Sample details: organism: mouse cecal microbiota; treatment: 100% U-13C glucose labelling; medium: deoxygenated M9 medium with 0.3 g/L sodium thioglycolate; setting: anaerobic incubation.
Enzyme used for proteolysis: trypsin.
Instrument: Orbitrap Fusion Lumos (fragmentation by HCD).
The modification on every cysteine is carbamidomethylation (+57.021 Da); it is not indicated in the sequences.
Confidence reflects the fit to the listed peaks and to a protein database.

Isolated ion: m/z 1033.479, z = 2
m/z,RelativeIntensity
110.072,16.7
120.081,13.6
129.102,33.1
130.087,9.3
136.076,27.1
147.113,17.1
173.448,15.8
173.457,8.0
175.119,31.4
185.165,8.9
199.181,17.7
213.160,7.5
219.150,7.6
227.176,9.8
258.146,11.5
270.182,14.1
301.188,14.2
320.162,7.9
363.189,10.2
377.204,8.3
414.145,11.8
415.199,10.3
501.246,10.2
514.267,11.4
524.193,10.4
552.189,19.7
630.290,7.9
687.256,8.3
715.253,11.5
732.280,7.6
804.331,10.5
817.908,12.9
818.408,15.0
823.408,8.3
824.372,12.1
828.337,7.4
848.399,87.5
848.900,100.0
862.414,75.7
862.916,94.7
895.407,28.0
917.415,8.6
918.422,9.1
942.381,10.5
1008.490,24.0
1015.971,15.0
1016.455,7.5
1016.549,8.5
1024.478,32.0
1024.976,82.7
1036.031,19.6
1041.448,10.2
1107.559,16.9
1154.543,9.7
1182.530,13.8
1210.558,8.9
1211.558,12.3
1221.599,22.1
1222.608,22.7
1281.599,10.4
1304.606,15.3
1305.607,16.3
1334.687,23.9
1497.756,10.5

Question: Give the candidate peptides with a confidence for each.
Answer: QMGDHYLNVLAGHEYYR
ID confidence: secure

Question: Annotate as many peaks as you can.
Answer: 1024.976 prec-NH3 2+, 1024.478 prec-H2O 2+, 175.119 y1, 895.407 y7, 136.076 immonium Y, 1008.490 y8, 1334.687 y11, 1222.608 y10 iso1, 1221.599 y10, 552.189 b5-NH3, 1107.559 y9, 110.072 immonium H, 818.408 y13 2+ iso1, 817.908 y13 2+, 824.372 y6, 414.145 b4-H2O, 715.253 b6-NH3, 942.381 b8-NH3, 1497.756 y12, 1281.599 b12-H2O, 1041.448 b9-NH3, 501.246 y3, 630.290 y4, 732.280 b6, 828.337 b7-NH3

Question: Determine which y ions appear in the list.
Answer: y1, y3, y4, y6, y7, y8, y9, y10, y11, y12 and y13.